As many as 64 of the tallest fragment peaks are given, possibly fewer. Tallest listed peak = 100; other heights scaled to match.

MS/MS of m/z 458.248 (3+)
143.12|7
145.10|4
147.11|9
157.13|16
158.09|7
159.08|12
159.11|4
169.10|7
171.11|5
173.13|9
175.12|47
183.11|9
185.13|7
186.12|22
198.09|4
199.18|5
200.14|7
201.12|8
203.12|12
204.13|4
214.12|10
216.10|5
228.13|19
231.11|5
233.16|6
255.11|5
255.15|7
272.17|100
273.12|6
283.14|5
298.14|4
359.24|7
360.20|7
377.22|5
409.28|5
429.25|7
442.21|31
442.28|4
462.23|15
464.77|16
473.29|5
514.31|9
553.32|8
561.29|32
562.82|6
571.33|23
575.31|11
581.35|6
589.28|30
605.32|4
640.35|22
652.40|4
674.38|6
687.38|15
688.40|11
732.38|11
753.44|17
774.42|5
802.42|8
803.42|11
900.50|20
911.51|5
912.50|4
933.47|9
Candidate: TGNTVFLSGHIAR (prob. 99%)
Intensity explained: 22%; Backbone bonds with an ion: 8 of 12; Source protein: Endoribonuclease L-PSP (Protein synthesis inhibitor) (Rmet_2512, Q1LKD7); Position in protein: 30-42; Protein's organism: Cupriavidus metallidurans; Neutral mass: 1371.722 Da; Specificity: one end was not made by the enzyme; Stretches of unproven order: T1-G2, T4-V5, G9-H10, I11-A12
Peak annotations: 158.09 (y1-17), 159.08 (b2), 175.12 (y1), 255.11 (b3-18), 273.12 (b3), 359.24 (y3), 377.22 (y7^2), 553.32 (y5), 640.35 (y6), 753.44 (y7), 802.42 (b8-18), 900.50 (y8)

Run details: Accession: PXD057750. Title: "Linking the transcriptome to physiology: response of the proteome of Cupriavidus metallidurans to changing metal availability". Material from Cupriavidus metallidurans CH34 was analysed. Recorded for this sample: medium: Tris-buffered mineral salt medium with sodium gluconate. Digested with trypsin. Instrument = Orbitrap Exploris 480; fragmentation = HCD.